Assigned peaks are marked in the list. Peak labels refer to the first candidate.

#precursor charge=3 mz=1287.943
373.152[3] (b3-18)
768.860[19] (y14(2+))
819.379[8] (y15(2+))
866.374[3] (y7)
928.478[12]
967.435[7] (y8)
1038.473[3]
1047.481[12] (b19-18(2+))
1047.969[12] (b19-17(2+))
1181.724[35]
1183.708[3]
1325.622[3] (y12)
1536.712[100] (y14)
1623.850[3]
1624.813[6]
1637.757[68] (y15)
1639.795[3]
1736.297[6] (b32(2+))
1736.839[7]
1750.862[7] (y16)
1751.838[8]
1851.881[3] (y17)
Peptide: QFDPLTGSPLTHEAC(+57.02)DQLTITPNSGTLTAEQFDEK
Estimated confidence: 0.60
Could also be: none
Precursor neutral mass: 3860.807 Da

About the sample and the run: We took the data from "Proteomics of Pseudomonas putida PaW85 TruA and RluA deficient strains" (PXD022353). Source organism: Pseudomonas putida KT2440. Sample details: strain: PaW85 (KT2440 isogenic); material: whole cells; genotype: rluA deletion; medium: M9 glucose + casamino acids; time: mid-log phase. Cleavage enzyme: trypsin. Mass spectrometer: LTQ Orbitrap XL.